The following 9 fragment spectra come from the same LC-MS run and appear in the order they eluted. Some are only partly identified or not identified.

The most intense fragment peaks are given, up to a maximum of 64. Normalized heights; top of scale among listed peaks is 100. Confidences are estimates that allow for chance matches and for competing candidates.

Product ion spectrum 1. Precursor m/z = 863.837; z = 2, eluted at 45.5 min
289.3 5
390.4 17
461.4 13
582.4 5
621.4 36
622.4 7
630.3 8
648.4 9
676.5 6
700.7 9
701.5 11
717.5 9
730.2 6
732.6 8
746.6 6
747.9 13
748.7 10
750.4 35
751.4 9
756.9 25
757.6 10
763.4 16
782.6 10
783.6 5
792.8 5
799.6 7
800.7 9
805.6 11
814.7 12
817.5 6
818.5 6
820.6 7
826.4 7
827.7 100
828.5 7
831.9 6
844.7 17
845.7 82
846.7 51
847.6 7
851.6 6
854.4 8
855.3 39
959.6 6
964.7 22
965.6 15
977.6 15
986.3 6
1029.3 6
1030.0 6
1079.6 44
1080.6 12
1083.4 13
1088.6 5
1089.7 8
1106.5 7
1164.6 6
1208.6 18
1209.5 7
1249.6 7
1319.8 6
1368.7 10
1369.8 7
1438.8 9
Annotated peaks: 289.3 -> y3 +GGR, 390.4 -> y4 +T, 461.4 -> y5 +A, 621.4 -> y6 +C[+57.0215], 750.4 -> y7 +E, 964.7 -> y9 +VD, 1079.6 -> y10 +D, 1208.6 -> y11 +E, 1368.7 -> y12 +C[+57.0215], 756.9 -> y14++ +GS, 814.7 -> y15++ +N[+0.9840], 648.4 -> b6, 763.4 -> b7 +D, 977.6 -> b9 +VD, 1106.5 -> b10 +E, 1438.8 -> b13 +C[+57.0215]AT, 747.9 -> y14-H2O++, 805.6 -> y15-H2O++, 630.3 -> b6-H2O, 959.6 -> b9-H2O, 1088.6 -> b10-H2O, 1249.6 -> b11-NH3, 855.3 -> precursor-H2O++, 622.4 -> y6 13C, 751.4 -> y7 13C, 965.6 -> y9 13C, 1080.6 -> y10 13C, 1209.5 -> y11 13C, 1369.8 -> y12 13C
Rank 1: VN[+0.9840]GSC[+57.0215]EDVDEC[+57.0215]ATGGR (prob. 95%)

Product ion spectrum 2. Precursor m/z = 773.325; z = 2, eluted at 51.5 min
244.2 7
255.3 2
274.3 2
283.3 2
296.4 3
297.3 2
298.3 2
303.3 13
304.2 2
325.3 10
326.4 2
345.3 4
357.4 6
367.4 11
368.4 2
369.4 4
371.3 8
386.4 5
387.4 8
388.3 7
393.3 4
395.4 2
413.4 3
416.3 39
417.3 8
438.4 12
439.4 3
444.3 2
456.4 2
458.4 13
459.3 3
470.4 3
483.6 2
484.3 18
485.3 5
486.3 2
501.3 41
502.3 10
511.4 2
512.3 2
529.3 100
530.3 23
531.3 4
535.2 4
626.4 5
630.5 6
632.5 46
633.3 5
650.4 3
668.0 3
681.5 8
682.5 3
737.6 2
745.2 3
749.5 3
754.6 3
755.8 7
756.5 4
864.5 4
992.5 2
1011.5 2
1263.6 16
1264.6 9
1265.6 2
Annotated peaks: 535.2 -> y4, 650.4 -> y5 +D, 749.5 -> y6 +V, 992.5 -> y8 +QD, 1263.6 -> y10 +PC[+71.0371], 632.5 -> y10++, 283.3 -> b4, 1011.5 -> b10, 255.3 -> a4, 1264.6 -> y10 13C
Rank 1: GPGAPC[+71.0371]QDVDEC[+57.0215]AR (prob. 40%)

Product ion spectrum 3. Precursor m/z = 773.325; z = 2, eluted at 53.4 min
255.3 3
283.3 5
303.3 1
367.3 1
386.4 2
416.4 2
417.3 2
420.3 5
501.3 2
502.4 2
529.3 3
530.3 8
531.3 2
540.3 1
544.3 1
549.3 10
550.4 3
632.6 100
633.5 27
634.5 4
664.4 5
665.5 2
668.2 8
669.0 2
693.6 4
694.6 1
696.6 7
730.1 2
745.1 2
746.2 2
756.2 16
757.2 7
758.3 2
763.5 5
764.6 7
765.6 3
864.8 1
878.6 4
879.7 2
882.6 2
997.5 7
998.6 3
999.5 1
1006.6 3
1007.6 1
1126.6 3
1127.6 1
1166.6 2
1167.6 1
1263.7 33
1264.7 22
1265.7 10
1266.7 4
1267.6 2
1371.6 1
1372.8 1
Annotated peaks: 420.3 -> y3 +C[+71.0371]AR, 549.3 -> y4 +E, 664.4 -> y5 +D, 763.5 -> y6 +V, 878.6 -> y7 +D, 1006.6 -> y8 +Q, 1166.6 -> y9 +C[+57.0215], 1263.7 -> y10 +P, 632.6 -> y10++, 696.6 -> y12++ +GA, 745.1 -> y13++ +P, 283.3 -> b4, 997.5 -> b10, 1126.6 -> b11 +E, 255.3 -> a4, 764.6 -> precursor-H2O++, 550.4 -> y4 13C, 665.5 -> y5 13C, 879.7 -> y7 13C, 998.6 -> b10 13C, 1007.6 -> y8 13C, 1127.6 -> b11 13C, 1167.6 -> y9 13C, 1264.7 -> y10 13C
Rank 1: GPGAPC[+57.0215]QDVDEC[+71.0371]AR (prob. 75%)

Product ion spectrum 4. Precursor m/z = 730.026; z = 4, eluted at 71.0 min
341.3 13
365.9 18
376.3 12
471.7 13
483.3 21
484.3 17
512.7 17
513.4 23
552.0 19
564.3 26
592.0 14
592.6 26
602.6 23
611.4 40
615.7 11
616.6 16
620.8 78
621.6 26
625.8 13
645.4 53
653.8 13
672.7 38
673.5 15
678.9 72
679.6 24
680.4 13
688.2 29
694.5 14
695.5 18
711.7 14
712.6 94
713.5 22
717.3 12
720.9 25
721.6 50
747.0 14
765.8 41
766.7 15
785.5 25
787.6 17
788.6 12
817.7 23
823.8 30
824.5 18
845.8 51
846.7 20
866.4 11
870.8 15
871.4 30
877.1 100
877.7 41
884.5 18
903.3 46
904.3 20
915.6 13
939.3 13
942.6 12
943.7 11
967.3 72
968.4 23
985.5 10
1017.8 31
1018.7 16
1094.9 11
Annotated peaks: 513.4 -> y5, 765.8 -> y14++, 845.8 -> y15++ +C[+57.0215], 903.3 -> y16++ +D, 1017.8 -> y19++ +TGA, 678.9 -> y19+++, 877.1 -> y24+++, 985.5 -> b8, 967.3 -> y18++ or b8-H2O
Rank 1: C[+57.0215]EC[+57.0215]DDGFTGADC[+57.0215]GELKC[+57.0215]PN[+0.9840]GC[+57.0215]SGHGR (prob. 90%)

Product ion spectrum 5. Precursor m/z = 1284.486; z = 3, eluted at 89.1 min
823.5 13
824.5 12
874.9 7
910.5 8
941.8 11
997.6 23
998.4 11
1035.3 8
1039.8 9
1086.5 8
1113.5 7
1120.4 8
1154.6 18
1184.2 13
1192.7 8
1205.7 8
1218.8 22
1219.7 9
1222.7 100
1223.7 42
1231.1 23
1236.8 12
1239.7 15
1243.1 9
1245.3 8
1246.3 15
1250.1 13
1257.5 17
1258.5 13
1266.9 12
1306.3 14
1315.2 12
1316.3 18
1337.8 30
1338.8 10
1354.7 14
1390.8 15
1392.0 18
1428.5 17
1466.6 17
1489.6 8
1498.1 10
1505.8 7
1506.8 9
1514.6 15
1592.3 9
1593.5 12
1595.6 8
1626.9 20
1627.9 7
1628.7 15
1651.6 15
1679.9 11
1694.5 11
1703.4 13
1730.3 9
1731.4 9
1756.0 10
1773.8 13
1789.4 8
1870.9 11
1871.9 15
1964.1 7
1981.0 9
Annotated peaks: 823.5 -> y7, 910.5 -> y8 +S, 997.6 -> y9 +S, 1222.7 -> y11 +PQ, 1337.8 -> y12 +D, 1626.9 -> y14 +C[+57.0215]E, 1870.9 -> y16 +DE, 1231.1 -> y21++, 1592.3 -> y28++, 1154.6 -> y31+++ +GGY, 1246.3 -> y33+++ +C[+57.0215]D, 1218.8 -> b11, 1390.8 -> b13 +GD, 941.8 -> b17++, 1981.0 -> b18 +V, 1257.5 -> b22++, 1315.2 -> b23++ +D, 1651.6 -> b29++, 1679.9 -> b30++ +G, 1205.7 -> y11-NH3, 1039.8 -> b19-H2O++, 1184.2 -> b21-H2O++, 1306.3 -> b23-H2O++, 1354.7 -> b24-H2O++, 998.4 -> y9 13C, 1219.7 -> b11 13C, 1223.7 -> y11 13C, 1338.8 -> y12 13C, 1627.9 -> y14 13C, 1871.9 -> y16 13C
Rank 1: DC[+57.0215]DGGYRPSPLGDSC[+57.0215]EDVDEC[+57.0215]EDPQSSC[+57.0215]LGGEC[+57.0215]K via the M+1 peak (prob. 25%) / DC[+57.0215]DGGYRPSPLGDSC[+57.0215]EDVDEC[+57.0215]EDPQ[+0.9840]SSC[+57.0215]LGGEC[+57.0215]K (prob. 20%)

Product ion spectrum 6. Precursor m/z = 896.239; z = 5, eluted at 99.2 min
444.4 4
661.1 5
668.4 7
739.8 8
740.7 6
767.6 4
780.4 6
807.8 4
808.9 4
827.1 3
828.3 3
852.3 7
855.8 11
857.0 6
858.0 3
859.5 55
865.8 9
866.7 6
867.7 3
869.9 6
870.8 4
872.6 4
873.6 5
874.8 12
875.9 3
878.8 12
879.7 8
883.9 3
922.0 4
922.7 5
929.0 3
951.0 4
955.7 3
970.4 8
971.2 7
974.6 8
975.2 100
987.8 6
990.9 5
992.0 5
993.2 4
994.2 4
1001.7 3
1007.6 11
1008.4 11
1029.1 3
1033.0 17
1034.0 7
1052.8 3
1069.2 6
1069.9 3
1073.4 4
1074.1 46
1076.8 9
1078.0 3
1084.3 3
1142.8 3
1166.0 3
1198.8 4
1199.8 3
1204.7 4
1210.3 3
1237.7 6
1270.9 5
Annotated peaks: 668.4 -> y5, 878.8 -> b24+++, 1033.0 -> b28+++
Rank 1: SVYTMPLANHRDDEHGVASMVSVHVEHPQEASVVVHQVER via the M+1 peak (prob. 85%)

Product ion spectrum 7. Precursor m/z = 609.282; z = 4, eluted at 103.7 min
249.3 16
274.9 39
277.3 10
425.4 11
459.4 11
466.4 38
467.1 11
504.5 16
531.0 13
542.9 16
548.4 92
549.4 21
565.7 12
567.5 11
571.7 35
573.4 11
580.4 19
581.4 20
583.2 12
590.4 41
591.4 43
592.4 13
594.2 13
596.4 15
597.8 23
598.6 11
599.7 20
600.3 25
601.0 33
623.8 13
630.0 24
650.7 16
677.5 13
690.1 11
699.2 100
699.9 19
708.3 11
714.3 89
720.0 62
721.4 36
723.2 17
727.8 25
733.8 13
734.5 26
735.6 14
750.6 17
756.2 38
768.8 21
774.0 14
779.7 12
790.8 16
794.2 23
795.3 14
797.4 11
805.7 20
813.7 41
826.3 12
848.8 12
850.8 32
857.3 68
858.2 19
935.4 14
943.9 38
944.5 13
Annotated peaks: 548.4 -> y4, 274.9 -> y4++, 677.5 -> y5 +E, 734.5 -> y6 +G, 650.7 -> y11++, 699.2 -> y12++ +P, 466.4 -> y12+++, 756.2 -> y13++ +N[+0.9840], 813.7 -> y14++ +D, 857.3 -> y15++ +S, 277.3 -> b2 +IY, 721.4 -> b6, 850.8 -> b15++, 943.9 -> b17++ +GE, 590.4 -> b5-H2O, 249.3 -> a2, 549.4 -> y4 13C, 735.6 -> y6 13C
Rank 1: IYAMEISDN[+0.9840]PGEHELGEPEFR (prob. 55%) / IYAMEISDNPGEHELGEPEFR via the M+1 peak (prob. 35%)

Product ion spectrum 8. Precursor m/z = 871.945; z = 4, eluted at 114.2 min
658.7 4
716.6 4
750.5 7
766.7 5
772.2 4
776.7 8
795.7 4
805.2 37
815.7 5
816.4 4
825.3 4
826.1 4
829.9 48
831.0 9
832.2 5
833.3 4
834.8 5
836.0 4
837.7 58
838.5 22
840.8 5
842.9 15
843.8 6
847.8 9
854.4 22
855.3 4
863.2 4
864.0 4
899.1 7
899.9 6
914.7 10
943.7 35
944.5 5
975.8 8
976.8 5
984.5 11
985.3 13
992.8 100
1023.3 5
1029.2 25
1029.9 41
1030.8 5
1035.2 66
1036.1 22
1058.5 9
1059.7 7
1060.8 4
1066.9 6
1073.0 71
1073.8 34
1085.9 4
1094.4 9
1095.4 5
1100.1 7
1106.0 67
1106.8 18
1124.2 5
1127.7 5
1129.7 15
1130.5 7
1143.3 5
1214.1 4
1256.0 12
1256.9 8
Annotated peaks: 842.9 -> y15++, 899.1 -> y16++ +L, 1029.2 -> y18++ +FL, 1143.3 -> y20++ +VE, 805.2 -> y21+++ +K, 1256.0 -> y22++ +P, 837.7 -> y22+++, 1035.2 -> y27+++, 1073.0 -> y28+++ +I, 847.8 -> b23+++, 985.3 -> b18-H2O++, 1106.0 -> b20++ or y29+++
Rank 1: VAVIQFSDDPKVEFLLNAHSSKDEVQN[+0.9840]AVQR (prob. 40%) / VAVIQFSDDPKVEFLLNAHSSKDEVQNAVQ[+0.9840]R (prob. 20%) / VAVIQFSDDPKVEFLLNAHSSKDEVQ[+0.9840]NAVQR (prob. 20%) / VAVIQFSDDPKVEFLLN[+0.9840]AHSSKDEVQNAVQR (prob. 15%)

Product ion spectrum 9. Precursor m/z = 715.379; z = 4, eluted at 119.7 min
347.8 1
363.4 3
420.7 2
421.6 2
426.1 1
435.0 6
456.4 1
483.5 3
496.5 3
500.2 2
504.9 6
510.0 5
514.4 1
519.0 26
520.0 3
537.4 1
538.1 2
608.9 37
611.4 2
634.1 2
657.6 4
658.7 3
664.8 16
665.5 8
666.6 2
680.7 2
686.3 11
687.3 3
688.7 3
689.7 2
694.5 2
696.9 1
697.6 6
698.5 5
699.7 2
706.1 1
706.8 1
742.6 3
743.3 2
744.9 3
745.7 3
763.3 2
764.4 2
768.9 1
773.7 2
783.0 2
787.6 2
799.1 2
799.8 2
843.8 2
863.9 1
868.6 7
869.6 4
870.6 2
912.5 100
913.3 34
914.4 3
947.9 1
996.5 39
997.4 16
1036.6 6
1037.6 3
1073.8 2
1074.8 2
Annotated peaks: 686.3 -> y13++, 742.6 -> y14++ +L, 912.5 -> y17++ +PEL, 996.5 -> y19++ +PA, 664.8 -> y19+++, 500.2 -> b4, 1036.6 -> b9, 519.0 -> b9++, 744.9 -> b13++, 1037.6 -> b9 13C
Rank 1: THTC[+57.0215]PPC[+71.0371]PAPELLGGPSVFLFPPKPK (prob. 40%)

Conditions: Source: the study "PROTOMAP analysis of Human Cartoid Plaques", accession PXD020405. Sample origin: Homo sapiens. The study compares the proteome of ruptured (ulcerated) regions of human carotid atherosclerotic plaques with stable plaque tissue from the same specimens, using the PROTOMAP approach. 100 µg protein extract separated on 10% SDS-PAGE; each lane cut into 22 bands, in-gel trypsin digestion; label-free LC-MS/MS on LTQ or LTQ Orbitrap Velos. Recorded for this sample: material: carotid atherosclerotic plaque tissue; clinical group: carotid atherosclerosis; method: SDS-PAGE in-gel tryptic digest, label-free LC-MS/MS; fraction: gel band 2. Digested with trypsin. Fragmentation method: CID. Fragment tolerance: 0.5 m/z.